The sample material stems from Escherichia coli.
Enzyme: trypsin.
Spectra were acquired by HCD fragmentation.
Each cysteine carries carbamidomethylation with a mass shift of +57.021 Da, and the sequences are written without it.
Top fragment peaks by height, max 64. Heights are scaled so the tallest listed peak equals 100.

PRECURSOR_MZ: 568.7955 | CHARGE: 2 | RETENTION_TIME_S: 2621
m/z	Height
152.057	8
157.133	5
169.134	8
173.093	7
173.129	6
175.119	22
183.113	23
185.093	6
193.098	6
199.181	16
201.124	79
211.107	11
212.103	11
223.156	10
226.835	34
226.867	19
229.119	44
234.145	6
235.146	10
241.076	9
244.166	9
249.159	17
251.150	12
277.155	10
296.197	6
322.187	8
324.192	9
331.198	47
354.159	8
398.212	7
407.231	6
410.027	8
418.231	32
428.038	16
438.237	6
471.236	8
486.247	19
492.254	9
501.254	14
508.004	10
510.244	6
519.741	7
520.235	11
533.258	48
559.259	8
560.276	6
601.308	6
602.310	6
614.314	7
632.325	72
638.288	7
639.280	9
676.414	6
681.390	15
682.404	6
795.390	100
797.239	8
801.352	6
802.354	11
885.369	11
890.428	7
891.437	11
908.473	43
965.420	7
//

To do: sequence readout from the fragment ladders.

Precursor at m/z 568.7955 and 2+, hence neutral mass 1135.576 Da.

y ladder, starting at 19.018 for water plus a proton, read from the C-terminus:
y2 234.145: +215.127 = a gap (could be K + S, in either order)
y3 331.198: +97.053 = P
y4 418.231: +87.033 = S
y5 533.258: +115.027 = D
y6 632.325: +99.067 = V
y7 795.390: +163.065 = Y
y8 908.473: +113.083 = L/I
The gap from the last y ion to the whole peptide (MH+) is 228.11, which corresponds to a gap (could be D + L/I, or E + V, or M + P, in either order)

These singly charged ions give only part of the sequence: {228.11}LYVDSP{215.127}. Mass does not tell L from I, so L stands for either.

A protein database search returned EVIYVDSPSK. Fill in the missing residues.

EV weighs 228.111, for the gap of 228.11.
SK weighs 215.127, for the gap of 215.127.
The peptide's calculated mass is 1135.576 Da.

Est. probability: 99%
Peak annotations: y7 at 795.390; a2 at 201.124; y6 at 632.325; y5 at 533.258; y3 at 331.198; b2 at 229.119; y8 at 908.473; y4 at 418.231; internal-IY-28 at 249.159; b2-18 at 211.107; internal-IY at 277.155; b3-18 at 324.192; y6-18 at 614.314; internal-SP at 185.093; y2 at 234.145